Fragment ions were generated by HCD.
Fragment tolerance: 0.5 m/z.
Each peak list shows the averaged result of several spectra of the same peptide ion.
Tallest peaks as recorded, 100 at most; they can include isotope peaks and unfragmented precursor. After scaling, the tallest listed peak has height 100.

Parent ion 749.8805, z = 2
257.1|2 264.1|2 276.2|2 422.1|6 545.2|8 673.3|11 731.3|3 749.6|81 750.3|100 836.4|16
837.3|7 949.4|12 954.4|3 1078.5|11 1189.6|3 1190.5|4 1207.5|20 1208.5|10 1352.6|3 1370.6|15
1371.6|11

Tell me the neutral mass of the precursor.
1497.746 Da = 2 × (m/z − 1.00728).

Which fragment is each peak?
545.2: y5, 673.3: y6 +Q, 836.4: y7 +Y, 949.4: y8 +L, 1078.5: y9 +E, 1207.5: y10 +E, 1370.6: y11 +Y, 954.4: b7, 1352.6: b11, 1189.6: y10-18, 1190.5: y10-17, 264.1: a2, 837.3: y7+i, 1208.5: y10+i, 1371.6: y11+i

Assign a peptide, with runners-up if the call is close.
KYEELYQQNGVK [0.99]

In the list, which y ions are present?
y5, y6, y7, y8, y9, y10 and y11.

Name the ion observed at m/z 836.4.
The signal at m/z 836.4 is annotated y7: the last 7 residues (YQQNGVK), charge 1+.